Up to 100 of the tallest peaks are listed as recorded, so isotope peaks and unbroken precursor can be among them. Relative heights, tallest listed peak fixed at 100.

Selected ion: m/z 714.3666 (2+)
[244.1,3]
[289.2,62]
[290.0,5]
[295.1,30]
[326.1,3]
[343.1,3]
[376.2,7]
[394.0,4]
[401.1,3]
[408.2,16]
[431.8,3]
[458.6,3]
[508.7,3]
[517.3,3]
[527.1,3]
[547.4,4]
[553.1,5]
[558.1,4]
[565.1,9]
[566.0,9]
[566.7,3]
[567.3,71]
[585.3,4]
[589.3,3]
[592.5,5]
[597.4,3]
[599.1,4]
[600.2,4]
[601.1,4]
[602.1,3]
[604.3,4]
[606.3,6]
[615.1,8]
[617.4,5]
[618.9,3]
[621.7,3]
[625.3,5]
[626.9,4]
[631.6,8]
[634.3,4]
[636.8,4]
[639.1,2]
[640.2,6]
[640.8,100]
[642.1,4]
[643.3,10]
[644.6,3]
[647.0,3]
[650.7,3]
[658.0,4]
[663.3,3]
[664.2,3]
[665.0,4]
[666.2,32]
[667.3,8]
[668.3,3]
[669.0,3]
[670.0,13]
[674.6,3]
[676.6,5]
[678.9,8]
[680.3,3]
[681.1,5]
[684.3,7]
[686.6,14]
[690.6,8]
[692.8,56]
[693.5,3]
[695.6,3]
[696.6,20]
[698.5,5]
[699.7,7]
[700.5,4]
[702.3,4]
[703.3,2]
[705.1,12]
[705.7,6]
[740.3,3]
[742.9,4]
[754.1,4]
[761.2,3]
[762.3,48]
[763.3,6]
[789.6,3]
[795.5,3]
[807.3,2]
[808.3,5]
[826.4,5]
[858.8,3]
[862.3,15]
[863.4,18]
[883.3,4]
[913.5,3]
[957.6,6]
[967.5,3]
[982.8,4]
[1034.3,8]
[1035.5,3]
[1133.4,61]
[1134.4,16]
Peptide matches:
* [TMT6plex]-TSFTPVGDVFE, almost certain
Elemental formula: C63[13C]4H99N12[15N]O21 | Matched intensity: 28% | Bonds covered: 5 of 10 | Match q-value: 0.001 | Protein match: Dolichyl-diphosphooligosaccharide--protein glycosyltransferase subunit 2 (RPN2, P04844) | Location: 323-333 | Neutral mass: 1426.719 Da | Cleavage: one end was not made by the enzyme
Identified fragments: b9 at 1133.4, y7 at 762.3, b4 at 666.2, y2 at 295.1, y8 at 863.4, b9 13C at 1134.4, b6 at 862.3, p-H2O++ at 705.1, b3 at 565.1, b8 at 1034.3, b4 13C at 667.3, y3 at 394.0, b8 13C at 1035.5

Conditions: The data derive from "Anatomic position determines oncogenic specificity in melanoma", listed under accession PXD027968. Material from Homo sapiens was analysed. Cell lysis, anti-V5 immunoprecipitation on Protein G beads, on-bead trypsin/LysC digestion, TMT11-plex labelling, high-pH reversed-phase fractionation into 4 fractions; EASY-nLC 1200 with Orbitrap Fusion Lumos, MS3 SPS. The sample: strain: WM3918; material: melanoma cells; genotype: CRKL overexpression; extract: anti-V5 immunoprecipitation; multiplexed groups: V5-tagged CRKL bait (6 replicates) and untagged CRKL control (5 replicates). Protein cleavage by trypsin. These are CID spectra acquired on Orbitrap Fusion Lumos. MS2 resolution: low (0.5 m/z tolerance).